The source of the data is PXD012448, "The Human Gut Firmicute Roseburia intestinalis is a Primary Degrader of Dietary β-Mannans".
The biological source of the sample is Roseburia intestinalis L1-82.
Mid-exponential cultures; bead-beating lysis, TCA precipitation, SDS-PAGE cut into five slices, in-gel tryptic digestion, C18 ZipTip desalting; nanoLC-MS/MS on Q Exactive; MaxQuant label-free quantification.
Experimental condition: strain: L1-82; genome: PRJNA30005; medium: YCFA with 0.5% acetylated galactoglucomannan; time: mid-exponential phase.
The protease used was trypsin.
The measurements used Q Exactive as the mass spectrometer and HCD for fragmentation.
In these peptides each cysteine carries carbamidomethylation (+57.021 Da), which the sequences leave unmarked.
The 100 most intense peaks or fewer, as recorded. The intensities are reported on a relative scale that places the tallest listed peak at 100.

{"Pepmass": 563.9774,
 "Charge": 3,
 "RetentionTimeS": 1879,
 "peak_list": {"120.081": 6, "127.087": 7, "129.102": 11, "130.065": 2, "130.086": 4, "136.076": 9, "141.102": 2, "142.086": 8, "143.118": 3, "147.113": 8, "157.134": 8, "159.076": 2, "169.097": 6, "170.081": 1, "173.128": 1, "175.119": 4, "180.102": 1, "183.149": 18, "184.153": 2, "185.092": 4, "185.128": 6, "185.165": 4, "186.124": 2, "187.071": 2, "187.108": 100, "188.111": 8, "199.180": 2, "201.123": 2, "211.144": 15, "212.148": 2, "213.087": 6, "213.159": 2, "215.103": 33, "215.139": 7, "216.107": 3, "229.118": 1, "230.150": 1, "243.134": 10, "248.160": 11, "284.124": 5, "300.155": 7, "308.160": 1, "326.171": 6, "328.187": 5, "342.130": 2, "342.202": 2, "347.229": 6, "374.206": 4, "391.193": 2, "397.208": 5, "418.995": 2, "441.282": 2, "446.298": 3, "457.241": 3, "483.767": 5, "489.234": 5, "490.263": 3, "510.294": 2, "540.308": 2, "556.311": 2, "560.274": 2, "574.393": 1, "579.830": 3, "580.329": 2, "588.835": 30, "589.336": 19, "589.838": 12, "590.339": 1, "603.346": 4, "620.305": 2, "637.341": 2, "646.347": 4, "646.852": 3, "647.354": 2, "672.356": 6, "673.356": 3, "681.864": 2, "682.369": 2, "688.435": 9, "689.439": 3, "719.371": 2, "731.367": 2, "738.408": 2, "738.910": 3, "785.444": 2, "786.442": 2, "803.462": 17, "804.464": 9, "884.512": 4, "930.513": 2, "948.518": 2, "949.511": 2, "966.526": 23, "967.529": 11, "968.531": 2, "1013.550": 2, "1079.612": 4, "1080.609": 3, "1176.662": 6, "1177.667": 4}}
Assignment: DVLADPLYN[+0.9840]NKVVTK (probable)
PTMs: deamidation on N9; Molecular formula: C76H124N18O25; Precursor mass error: +7.0 ppm; Matched intensity: 84%; Backbone bonds with an ion: 13 of 14; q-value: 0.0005; Protein's organism: Roseburia intestinalis; Precursor neutral mass: 1688.910 Da; Stretches of unproven order: D1-V2
Peak identities: y1 +K = 147.113; y2 +T = 248.160; y3 +V = 347.229; y4 +V = 446.298; y5 +K = 574.393; y6 +N = 688.435; y7 +N[+0.9840] = 803.462; y8 +Y = 966.526; y8^2+ = 483.767; y9 +L = 1079.612; y9^2+ = 540.308; y10 +P = 1176.662; y10^2+ = 588.835; y11^2+ +D = 646.347; y12^2+ +A = 681.864; y13^2+ +L = 738.408; b2 +DV = 215.103; b3 +L = 328.187; y1-H2O = 129.102; y1-NH3 = 130.086; y2-H2O = 230.150; y4-NH3^2+ = 215.139; y7-H2O = 785.444; y7-NH3 = 786.442; y8-H2O = 948.518; y10-H2O^2+ = 579.830; y11-H2O^2+ = 637.341; a2 = 187.108; internal LA-CO = 157.134; internal AD-CO = 159.076; internal VT-CO = 173.128; internal PL-CO = 183.149; internal DP-CO = 185.092; internal LA = 185.128; internal VL-CO = 185.165; internal AD = 187.071; internal VT = 201.123; internal PL = 211.144; internal DP = 213.087; internal VL = 213.159; internal ADP = 284.124; internal LAD = 300.155; internal DPL = 326.171; internal PLY = 374.206; internal LADP = 397.208; internal NKVV = 441.282; internal N[+0.9840]NKV = 457.241; internal DPLY = 489.234; internal PLYN[+0.9840]NK = 731.367; imm(Y) = 136.076; internal PL-CO 13C = 184.153; a2 13C = 188.111; internal PL 13C = 212.148; b2 13C = 216.107; y10-H2O^2+ 13C = 580.329; y10^2+ 13C = 589.336; y10^2+ 13C2 = 589.838; y10^2+ 13C3 = 590.339; y11^2+ 13C = 646.852; y11^2+ 13C2 = 647.354; y12^2+ 13C = 682.369; y6 13C = 689.439; y13^2+ 13C = 738.910; y7 13C = 804.464; y8 13C = 967.529; y8 13C2 = 968.531; y9 13C = 1080.609; y10 13C = 1177.667